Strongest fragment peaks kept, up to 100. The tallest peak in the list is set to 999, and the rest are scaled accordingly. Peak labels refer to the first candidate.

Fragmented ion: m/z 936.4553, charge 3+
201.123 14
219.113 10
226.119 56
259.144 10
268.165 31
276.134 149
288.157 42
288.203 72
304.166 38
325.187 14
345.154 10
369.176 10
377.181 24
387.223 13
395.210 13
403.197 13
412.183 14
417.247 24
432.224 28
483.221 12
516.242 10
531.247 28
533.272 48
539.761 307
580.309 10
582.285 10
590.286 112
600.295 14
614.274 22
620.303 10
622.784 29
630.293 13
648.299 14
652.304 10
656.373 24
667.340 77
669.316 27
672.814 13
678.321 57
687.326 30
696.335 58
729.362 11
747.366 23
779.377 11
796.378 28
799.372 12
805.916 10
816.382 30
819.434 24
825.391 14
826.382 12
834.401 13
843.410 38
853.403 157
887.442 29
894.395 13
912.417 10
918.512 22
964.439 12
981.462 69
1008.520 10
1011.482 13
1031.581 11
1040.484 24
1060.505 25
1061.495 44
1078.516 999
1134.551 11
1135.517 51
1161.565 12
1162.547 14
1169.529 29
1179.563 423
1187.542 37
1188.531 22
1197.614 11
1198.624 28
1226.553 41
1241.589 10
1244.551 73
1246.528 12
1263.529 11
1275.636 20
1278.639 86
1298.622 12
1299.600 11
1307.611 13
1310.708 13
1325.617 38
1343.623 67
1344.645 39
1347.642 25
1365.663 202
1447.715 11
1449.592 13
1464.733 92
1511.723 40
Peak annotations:
- 201.123: internal-VT
- 226.119: internal-PQ
- 276.134: internal-FQ
- 288.157: internal-SVT
- 288.203: y2
- 304.166: b3
- 377.181: internal-FQT
- 387.223: internal-VSVT
- 412.183: internal-PQGE
- 417.247: y3
- 432.224: b4
- 516.242: b5-NH3
- 531.247: y9-NH3^2+
- 533.272: b5
- 539.761: y9^2+
- 580.309: y4
- 590.286: y10^2+
- 667.340: y5
- 678.321: b6-H2O
- 696.335: b6
- 796.378: y6
- 825.391: b7-H2O
- 826.382: b7-NH3
- 843.410: b7
- 853.403: y7
- 964.439: y8-NH3
- 981.462: y8
- 1040.484: b10-H2O
- 1060.505: y9-H2O
- 1061.495: y9-NH3
- 1078.516: y9
- 1162.547: y10-NH3
- 1169.529: b11-H2O
- 1179.563: y10
- 1187.542: b11
- 1226.553: b12-H2O
- 1244.551: b12
- 1278.639: y11
- 1325.617: b13-H2O
- 1343.623: b13
- 1347.642: y12-H2O
- 1365.663: y12
- 1447.715: y13-NH3
- 1464.733: y13
- 1511.723: b15-H2O
Proposed peptides:
1) GVFQTYFGGTEGVVSVTPQGESYELR [near certain]
Modified residues: none
Precursor error: -0.3 ppm
Intensity explained: 81%
Bonds covered: 19 of 25
Organism: Paracoccus denitrificans
Measured neutral mass: 2806.344 Da
Order not fixed by the main ion series: G1-F3, G8-E11, L25-R26

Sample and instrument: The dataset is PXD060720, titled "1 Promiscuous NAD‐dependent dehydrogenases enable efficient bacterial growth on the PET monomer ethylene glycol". Taxon: Paracoccus denitrificans SD1. Conditions of this sample: material: cells. Enzymatic digestion was performed using trypsin. Acquisition: HCD on Orbitrap Exploris 480.